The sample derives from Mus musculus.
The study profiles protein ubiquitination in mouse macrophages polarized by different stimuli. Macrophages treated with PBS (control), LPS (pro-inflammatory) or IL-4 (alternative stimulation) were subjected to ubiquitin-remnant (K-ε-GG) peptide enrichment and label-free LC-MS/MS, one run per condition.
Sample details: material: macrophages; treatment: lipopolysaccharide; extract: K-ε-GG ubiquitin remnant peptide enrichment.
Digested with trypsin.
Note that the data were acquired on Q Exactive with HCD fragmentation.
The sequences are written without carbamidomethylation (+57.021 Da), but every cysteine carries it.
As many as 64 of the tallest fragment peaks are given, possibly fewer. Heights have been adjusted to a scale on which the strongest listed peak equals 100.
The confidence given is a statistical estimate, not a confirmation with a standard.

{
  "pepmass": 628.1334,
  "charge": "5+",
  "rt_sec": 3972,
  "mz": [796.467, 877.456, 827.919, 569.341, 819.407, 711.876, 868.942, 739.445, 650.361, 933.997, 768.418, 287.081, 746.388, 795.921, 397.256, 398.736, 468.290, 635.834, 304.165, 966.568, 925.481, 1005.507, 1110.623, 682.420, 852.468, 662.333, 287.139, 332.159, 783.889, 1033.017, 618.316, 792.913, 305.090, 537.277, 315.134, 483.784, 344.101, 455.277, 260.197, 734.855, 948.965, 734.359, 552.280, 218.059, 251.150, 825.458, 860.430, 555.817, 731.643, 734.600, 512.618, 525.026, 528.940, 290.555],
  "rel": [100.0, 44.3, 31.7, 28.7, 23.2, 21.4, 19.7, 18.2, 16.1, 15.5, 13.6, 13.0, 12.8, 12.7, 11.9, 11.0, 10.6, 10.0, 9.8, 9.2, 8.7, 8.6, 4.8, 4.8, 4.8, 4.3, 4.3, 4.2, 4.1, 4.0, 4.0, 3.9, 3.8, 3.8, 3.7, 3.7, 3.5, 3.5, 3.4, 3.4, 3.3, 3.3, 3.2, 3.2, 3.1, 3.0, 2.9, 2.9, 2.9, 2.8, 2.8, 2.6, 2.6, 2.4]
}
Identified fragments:
| m/z | ion |
|---|---|
| 260.197 | y2 |
| 397.256 | y3 |
| 468.290 | y4 |
| 569.341 | y5 |
| 682.420 | y6 |
| 739.445 | y7 |
| 796.467 | y8 |
| 398.736 | y8²⁺ |
| 455.277 | y9²⁺ |
| 966.568 | y10 |
| 483.784 | y10²⁺ |
| 1110.623 | y12 |
| 555.817 | y12²⁺ |
| 635.834 | y13²⁺ |
| 332.159 | b2 |
| 827.919 | b13²⁺ |
| 552.280 | b13³⁺ |
| 877.456 | b14²⁺ |
| 933.997 | b15²⁺ |
| 768.418 | y16-H2O²⁺ |
| 734.359 | b11-NH3²⁺ |
| 783.889 | b12-NH3²⁺ |
| 819.407 | b13-NH3²⁺ |
| 868.942 | b14-NH3²⁺ |
| 925.481 | b15-NH3²⁺ |
| 1005.507 | b16-NH3²⁺ |
| 304.165 | a2 |
| 218.059 | internal CG |
| 251.150 | internal HL |
| 287.081 | internal CGS-H2O |
| 305.090 | internal CGS |
| 734.855 | b11-NH3²⁺ M+1 |
Matches:
#1 W[Dioxidation]LLQHTEYRPQVAVICGSGLGGLTAHLK | 85%
#2 something else | 15%
Modified residues: dioxidation on W1 | Formula: C140H222N40O40S | Calculated mass: 3135.6288 Da | Mass error: +0.6 ppm | Share of listed intensity explained: 78% | Order not shown by the fragments: W1-L2, L3-A13, G17-S18, L27-K28